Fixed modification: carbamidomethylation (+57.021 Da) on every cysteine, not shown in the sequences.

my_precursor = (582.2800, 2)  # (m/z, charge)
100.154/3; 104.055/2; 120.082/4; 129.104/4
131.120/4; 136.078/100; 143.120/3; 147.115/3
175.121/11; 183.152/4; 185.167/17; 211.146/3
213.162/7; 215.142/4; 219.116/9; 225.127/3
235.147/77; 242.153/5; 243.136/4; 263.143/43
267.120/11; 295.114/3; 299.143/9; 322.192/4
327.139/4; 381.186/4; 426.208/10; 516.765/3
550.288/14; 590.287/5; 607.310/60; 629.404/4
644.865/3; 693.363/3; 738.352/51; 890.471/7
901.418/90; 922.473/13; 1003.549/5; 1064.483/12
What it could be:
  VYYMGPMFR (near certain)
Elemental formula: C55H78N12O12S2
Monoisotopic mass: 1162.5304 Da
Error: +13.0 ppm
Intensity explained: 82%
Backbone bonds with an ion: 7 of 8
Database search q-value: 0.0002
Order not fixed by the main ion series: P6-M7
Marked peaks:
mz,ion
104.06,M immonium
120.08,F immonium
136.08,Y immonium
175.12,y1
235.15,a2
263.14,b2
267.12,int. YM-CO
295.11,int. YM
299.14,int. YY-CO
322.19,y2
327.14,int. YY
426.21,b3
550.29,y4
590.29,y5-NH3
607.31,y5
738.35,y6
901.42,y7
1064.48,y8

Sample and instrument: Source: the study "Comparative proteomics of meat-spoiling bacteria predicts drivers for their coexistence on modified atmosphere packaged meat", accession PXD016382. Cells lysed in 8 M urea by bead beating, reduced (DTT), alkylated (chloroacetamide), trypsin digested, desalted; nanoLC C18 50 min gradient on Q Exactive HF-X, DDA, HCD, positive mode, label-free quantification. Sample conditions: material: bacterial cells; medium: meat simulation medium; time: exponential growth phase. The peptides result from digestion with trypsin. Instrument: Q Exactive HF-X, HCD.